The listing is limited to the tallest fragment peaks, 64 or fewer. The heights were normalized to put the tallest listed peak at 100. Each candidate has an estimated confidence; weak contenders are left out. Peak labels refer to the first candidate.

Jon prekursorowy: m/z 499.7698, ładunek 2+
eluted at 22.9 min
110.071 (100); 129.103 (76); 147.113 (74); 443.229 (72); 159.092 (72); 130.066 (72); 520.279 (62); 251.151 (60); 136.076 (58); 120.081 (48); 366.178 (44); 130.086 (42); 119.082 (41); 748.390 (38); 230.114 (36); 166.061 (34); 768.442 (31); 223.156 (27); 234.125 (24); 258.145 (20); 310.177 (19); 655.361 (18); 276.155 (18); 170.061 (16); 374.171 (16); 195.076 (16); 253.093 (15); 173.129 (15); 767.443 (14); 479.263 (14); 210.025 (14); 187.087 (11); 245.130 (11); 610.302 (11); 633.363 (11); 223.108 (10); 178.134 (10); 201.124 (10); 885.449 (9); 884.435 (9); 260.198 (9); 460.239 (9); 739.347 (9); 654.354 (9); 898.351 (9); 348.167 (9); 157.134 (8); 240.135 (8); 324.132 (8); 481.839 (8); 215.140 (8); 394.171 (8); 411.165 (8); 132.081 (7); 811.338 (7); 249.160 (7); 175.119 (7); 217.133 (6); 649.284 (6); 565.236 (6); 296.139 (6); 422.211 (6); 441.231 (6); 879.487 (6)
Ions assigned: {"110.071": "imm(H)", "120.081": "imm(F)", "129.103": "y1-18", "130.086": "y1-17", "147.113": "y1", "217.133": "internal PF-28", "223.156": "a2", "240.135": "b4^2", "245.130": "internal PF", "251.151": "b2", "253.093": "internal HD", "258.145": "y2-18", "276.155": "y2", "348.167": "b3-18", "366.178": "b3", "374.171": "internal PFE", "443.229": "y7^2", "479.263": "b4", "520.279": "y4", "633.363": "y5", "748.390": "y6", "885.449": "y7"}
Interpretation: LHDIPFEK, firm
Calculated mass: 997.5233 Da | Mass error: +1.8 ppm | Bond coverage: 6 of 7 | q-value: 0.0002 | Neutral mass: 997.525 Da

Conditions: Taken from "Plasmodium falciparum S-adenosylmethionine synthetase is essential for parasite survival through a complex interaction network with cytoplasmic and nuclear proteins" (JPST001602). Biotin labelling (50 µM); streptavidin bead enrichment; SP3 tryptic digestion; nanoLC on HSS-T3 C18 with a 40-min gradient; Orbitrap Exploris 480 positive-mode DDA Top10; label-free quantification in MaxQuant; three technical replicates. The sample: organism: Plasmodium falciparum; strain: NF54; extract: streptavidin pull-down of biotinylated proteins; method: nanoLC-MS/MS Orbitrap Exploris 480 DDA positive mode. Proteolysis: trypsin. Fragmentation: HCD.